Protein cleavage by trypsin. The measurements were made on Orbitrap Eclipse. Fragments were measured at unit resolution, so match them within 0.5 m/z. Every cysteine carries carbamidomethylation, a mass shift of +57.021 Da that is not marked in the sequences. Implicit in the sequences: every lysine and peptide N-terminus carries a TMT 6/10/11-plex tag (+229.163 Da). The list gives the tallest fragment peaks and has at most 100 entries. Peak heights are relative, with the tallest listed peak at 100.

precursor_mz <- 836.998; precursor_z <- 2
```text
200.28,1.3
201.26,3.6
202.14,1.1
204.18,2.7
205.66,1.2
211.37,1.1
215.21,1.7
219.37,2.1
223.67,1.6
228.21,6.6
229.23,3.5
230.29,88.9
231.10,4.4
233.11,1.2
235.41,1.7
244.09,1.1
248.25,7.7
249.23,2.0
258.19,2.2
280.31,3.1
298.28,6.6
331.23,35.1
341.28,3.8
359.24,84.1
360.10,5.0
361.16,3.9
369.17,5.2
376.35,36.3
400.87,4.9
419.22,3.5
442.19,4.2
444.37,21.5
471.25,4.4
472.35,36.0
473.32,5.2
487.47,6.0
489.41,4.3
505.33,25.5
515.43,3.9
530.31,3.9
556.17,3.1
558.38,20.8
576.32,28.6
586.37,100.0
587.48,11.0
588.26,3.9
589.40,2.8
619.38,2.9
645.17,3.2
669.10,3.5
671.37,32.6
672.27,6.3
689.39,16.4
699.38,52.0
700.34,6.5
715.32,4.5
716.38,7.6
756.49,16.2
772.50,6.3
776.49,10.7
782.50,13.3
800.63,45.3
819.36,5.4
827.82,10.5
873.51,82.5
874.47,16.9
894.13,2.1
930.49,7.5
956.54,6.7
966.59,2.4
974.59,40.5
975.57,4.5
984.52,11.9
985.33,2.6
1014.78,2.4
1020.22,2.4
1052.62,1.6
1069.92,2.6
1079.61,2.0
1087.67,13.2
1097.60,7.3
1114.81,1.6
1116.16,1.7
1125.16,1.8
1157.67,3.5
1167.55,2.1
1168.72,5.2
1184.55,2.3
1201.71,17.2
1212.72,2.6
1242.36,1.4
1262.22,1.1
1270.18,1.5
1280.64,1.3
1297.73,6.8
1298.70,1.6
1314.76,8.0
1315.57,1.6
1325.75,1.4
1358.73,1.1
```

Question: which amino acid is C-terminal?
K (lysine).

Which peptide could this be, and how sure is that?
- EINITPSLAEK | 99%

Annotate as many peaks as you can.
a1: 331.23
b1: 359.24
b1 13C: 360.10
y1: 376.35
a2: 444.37
b2: 472.35
b2 13C: 473.32
y2: 505.33
a3 or y3-H2O: 558.38
y3: 576.32
b3: 586.37
b3 13C: 587.48
a4 or y4-H2O: 671.37
y4: 689.39
b4: 699.38
b4 13C: 700.34
a5: 772.50
y5: 776.49
b5-H2O: 782.50
b5: 800.63
parent-H2O 2+: 827.82
y6: 873.51
y6 13C: 874.47
b7-H2O: 966.59
y7: 974.59
y7 13C: 975.57
b7: 984.52
b7 13C: 985.33
b8-H2O: 1079.61
y8: 1087.67
b8: 1097.60
b9: 1168.72
y9: 1201.71
y10: 1314.76
y10 13C: 1315.57

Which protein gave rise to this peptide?
Structural maintenance of chromosomes flexible hinge domain-containing protein 1 (Smchd1, Q6P5D8), residues 1081 to 1091.

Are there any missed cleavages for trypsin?
None.

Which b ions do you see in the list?
b1, b2, b3, b4, b5, b7, b8 and b9.